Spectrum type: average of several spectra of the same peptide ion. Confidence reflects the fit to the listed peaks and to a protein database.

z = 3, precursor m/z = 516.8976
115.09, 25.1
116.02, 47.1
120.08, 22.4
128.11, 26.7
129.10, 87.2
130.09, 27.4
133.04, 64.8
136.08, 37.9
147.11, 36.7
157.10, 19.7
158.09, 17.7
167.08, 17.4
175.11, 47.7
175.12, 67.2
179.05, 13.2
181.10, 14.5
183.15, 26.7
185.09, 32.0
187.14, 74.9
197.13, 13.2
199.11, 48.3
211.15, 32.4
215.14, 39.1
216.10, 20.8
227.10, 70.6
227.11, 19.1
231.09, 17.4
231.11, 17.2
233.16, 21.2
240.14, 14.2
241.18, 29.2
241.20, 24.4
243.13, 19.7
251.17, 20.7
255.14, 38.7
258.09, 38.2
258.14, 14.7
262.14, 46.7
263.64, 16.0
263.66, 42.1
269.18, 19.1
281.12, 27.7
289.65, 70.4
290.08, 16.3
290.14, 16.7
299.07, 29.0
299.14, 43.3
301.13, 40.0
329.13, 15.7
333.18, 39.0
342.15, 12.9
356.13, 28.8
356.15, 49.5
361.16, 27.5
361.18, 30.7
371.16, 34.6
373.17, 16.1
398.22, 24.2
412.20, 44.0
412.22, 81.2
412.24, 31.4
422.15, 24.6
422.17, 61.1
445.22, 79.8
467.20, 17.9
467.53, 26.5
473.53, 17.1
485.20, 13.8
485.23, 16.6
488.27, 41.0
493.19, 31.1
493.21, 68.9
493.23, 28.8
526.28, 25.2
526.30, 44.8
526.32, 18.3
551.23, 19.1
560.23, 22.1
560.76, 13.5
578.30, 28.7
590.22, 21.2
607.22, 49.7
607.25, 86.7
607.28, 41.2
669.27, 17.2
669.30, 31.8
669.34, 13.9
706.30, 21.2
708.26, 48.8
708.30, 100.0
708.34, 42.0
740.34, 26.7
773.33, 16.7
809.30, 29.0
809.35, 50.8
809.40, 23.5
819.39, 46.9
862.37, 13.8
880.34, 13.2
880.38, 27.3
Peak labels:
y1-H2O: 129.10
y1-NH3: 130.09
C(cam) immonium: 133.04
y1: 147.11
a2: 183.15
b2: 211.15
PSN-H2O internal: 281.12
PSN internal: 299.14
PC(cam)A internal: 329.13
b4: 412.22
y3: 422.17
y4: 493.21
y10-H2O²⁺: 560.23
y5-NH3: 590.22
y5: 607.25
b6: 669.30
y6: 708.30
b7: 740.34
y7: 809.35
y8-H2O: 862.37
y8: 880.38
Possible peptides:
- LPSNPC(cam)ATTNAC(cam)DK (99%)
Mods: carbamidomethylation on C6 and carbamidomethylation on C12
Theoretical neutral mass: 1547.6708 Da
Share of listed intensity explained: 29%
Bond coverage: 9 of 13
Taxon: Homo sapiens

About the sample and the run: Organism(s): Homo sapiens. For these spectra the fragmentation method was HCD.